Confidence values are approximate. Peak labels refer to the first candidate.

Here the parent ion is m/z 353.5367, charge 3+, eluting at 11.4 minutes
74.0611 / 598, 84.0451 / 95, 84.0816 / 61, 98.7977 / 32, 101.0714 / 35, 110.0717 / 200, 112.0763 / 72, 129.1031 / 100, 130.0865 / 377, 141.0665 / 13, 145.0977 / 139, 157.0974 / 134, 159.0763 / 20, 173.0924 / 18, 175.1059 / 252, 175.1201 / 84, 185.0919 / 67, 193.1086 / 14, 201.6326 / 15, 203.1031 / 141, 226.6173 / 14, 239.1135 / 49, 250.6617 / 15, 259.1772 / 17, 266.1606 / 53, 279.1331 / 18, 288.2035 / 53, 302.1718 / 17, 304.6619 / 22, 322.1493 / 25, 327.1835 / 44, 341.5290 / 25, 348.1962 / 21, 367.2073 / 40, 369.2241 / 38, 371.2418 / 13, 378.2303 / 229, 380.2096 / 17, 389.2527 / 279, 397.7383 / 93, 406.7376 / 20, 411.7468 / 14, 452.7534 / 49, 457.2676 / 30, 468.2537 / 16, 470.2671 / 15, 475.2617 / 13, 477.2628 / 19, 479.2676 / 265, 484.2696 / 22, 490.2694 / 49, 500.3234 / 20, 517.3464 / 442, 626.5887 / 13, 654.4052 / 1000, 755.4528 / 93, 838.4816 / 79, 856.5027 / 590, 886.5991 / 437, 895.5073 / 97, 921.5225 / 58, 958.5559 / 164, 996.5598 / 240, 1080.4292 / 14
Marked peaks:
y1 +R: 175.1201
y2 +L: 288.2035
y3 +T: 389.2527
y4 +K: 517.3464
y4^2+: 259.1772
y5 +H: 654.4052
y6 +T: 755.4528
y6^2+: 378.2303
y7 +T: 856.5027
b2 +TT: 203.1031
y3-H2O: 371.2418
y4-NH3: 500.3234
y4-NH3^2+: 250.6617
y6-H2O^2+: 369.2241
b2-H2O: 185.0919
a1: 74.0611
a2: 175.1059
internal TH: 239.1135
internal HK: 266.1606
internal THK: 367.2073
internal TTHK: 468.2537
imm K-NH3: 84.0816
imm H: 110.0717
Possible peptides:
* TTTTHKTLR 99%
Chemical formula: C44H79N15O15
Theoretical neutral mass: 1057.5880 Da
Precursor mass error: +0.2 ppm
Explained intensity: 60%
Cleavages seen: 7 of 8
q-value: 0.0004

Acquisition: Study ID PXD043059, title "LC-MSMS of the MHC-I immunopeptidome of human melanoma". The biological material was derived from Homo sapiens. The sample: extract: MHC class I immunoprecipitated peptides. No protease was added before measurement. Measured on orbitrap.